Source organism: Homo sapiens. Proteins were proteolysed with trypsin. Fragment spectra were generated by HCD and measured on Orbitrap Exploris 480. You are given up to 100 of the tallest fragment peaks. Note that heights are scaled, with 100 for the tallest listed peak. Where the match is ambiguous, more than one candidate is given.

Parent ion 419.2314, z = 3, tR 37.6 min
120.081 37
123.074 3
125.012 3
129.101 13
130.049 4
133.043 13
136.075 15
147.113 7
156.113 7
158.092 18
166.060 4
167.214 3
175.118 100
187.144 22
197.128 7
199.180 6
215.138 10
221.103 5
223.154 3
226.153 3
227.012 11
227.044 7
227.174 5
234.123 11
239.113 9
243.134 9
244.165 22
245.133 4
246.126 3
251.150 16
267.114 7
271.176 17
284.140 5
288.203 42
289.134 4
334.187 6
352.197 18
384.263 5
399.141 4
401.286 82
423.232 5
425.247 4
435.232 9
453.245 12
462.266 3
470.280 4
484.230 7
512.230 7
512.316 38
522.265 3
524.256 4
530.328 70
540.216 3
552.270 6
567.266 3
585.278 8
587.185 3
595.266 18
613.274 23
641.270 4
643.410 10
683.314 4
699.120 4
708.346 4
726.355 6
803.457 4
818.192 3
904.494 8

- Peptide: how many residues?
  Its length is 10 residues.

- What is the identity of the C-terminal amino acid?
  Arginine [R].

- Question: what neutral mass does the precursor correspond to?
  1254.672 Da, calculated as (m/z − 1.00728) × 3.

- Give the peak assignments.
  175.118 y1, 401.286 y3, 530.328 y4, 288.203 y2, 512.316 y4-18, 613.274 b5, 187.144 a2, 352.197 b3, 158.092 y1-17, 595.266 b5-18, 271.176 y2-17, 251.150 int LH, 133.043 C(cam) immonium, 453.245 b4, 215.138 b2, 643.410 y5, 243.134 int LE, 435.232 b4-18, 239.113 int HT, 904.494 y7, 585.278 a5, 512.230 int LHTC(cam), 197.128 b2-18, 199.180 int LL-28, 726.355 b6, 334.187 b3-18, 384.263 y3-17, 221.103 int HT-18, 227.174 int LL, 399.141 int HTC(cam), 708.346 b6-18, 425.247 a4, 223.154 int LH-28

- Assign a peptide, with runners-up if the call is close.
  TLHTC(cam)LELLR - firm

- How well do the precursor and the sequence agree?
  The deviation from the calculated m/z of 419.2324 is -2.4 ppm.

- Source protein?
  Double-strand break repair protein MRE11 (MRE11, P49959), residues 71 to 80.

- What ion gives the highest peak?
  The peak at m/z 175.118 belongs to y1, i.e. the last residue (R), charge 1+.